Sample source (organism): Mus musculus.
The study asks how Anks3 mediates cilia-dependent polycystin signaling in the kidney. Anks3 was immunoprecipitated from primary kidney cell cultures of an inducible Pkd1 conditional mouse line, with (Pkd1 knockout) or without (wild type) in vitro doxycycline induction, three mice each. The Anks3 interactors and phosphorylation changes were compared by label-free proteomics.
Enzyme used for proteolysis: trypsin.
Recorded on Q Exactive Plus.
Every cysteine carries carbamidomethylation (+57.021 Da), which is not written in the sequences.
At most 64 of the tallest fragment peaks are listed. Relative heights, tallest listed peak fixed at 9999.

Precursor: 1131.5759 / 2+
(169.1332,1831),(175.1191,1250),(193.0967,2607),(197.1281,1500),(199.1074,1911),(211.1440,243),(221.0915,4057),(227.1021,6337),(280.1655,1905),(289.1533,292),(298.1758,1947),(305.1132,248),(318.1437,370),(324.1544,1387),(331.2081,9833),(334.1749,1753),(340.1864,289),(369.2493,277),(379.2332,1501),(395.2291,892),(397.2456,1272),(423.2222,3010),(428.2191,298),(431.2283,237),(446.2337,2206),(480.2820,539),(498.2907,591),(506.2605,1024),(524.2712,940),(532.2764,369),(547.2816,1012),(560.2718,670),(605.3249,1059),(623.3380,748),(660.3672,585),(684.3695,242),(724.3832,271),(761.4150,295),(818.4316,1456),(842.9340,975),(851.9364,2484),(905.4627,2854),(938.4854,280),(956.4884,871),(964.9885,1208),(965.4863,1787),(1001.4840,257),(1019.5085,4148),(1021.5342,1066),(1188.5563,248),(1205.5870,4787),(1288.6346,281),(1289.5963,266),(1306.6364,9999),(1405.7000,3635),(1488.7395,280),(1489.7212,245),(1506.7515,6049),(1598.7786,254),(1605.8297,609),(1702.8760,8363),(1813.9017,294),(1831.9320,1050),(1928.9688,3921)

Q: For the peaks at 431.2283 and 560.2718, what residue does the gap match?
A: They sit 129.0435 apart, and that matches glutamate (E) (residue mass 129.0426).

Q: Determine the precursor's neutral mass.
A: A neutral mass of 2261.137 Da follows from (m/z − 1.00728) × 2.

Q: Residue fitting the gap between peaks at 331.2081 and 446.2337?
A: Spacing 115.0256 -> asparagine (N) with deamidation, residue mass 115.0269.

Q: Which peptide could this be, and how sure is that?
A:
  GYLPEPVTVTWNSGTLTN(+0.98)GVR	high, 99%

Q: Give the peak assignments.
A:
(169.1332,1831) [int PV-CO],(175.1191,1250) [y1],(193.0967,2607) [a2],(197.1281,1500) [int PV],(199.1074,1911) [int PE-CO],(211.1440,243) [int LP],(221.0915,4057) [b2],(227.1021,6337) [int PE],(280.1655,1905) [int PVT-H2O],(289.1533,292) [?],(298.1758,1947) [int PVT],(305.1132,248) [?],(318.1437,370) [?],(324.1544,1387) [int PEP],(331.2081,9833) [y3],(334.1749,1753) [b3],(340.1864,289) [int LPE],(369.2493,277) [?],(379.2332,1501) [?],(395.2291,892) [?],(397.2456,1272) [int PVTV],(423.2222,3010) [int PEPV],(428.2191,298) [?],(431.2283,237) [b4],(446.2337,2206) [y4],(480.2820,539) [?],(498.2907,591) [int PVTVT],(506.2605,1024) [?],(524.2712,940) [int PEPVT],(532.2764,369) [a5],(547.2816,1012) [y5],(560.2718,670) [b5],(605.3249,1059) [?],(623.3380,748) [int PEPVTV],(660.3672,585) [y6],(684.3695,242) [int PVTVTW],(724.3832,271) [?],(761.4150,295) [y7],(818.4316,1456) [y8],(842.9340,975) [y16-H2O++],(851.9364,2484) [y16++],(905.4627,2854) [y9],(938.4854,280) [b9-H2O],(956.4884,871) [?],(964.9885,1208) [y18++],(965.4863,1787) [y18++ M+1],(1001.4840,257) [?],(1019.5085,4148) [y10],(1021.5342,1066) [y19++],(1188.5563,248) [y11-NH3],(1205.5870,4787) [y11],(1288.6346,281) [y12-H2O],(1289.5963,266) [y12-NH3],(1306.6364,9999) [y12],(1405.7000,3635) [y13],(1488.7395,280) [y14-H2O],(1489.7212,245) [y14-NH3],(1506.7515,6049) [y14],(1598.7786,254) [?],(1605.8297,609) [y15],(1702.8760,8363) [y16],(1813.9017,294) [y17-H2O],(1831.9320,1050) [y17],(1928.9688,3921) [y18]

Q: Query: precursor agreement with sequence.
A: Theoretical m/z 1131.5737; mass error +2.0 ppm.

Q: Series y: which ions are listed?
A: y1, y3, y4, y5, y6, y7, y8, y9, y10, y11, y12, y13, y14, y15, y16, y17, y18 and y19.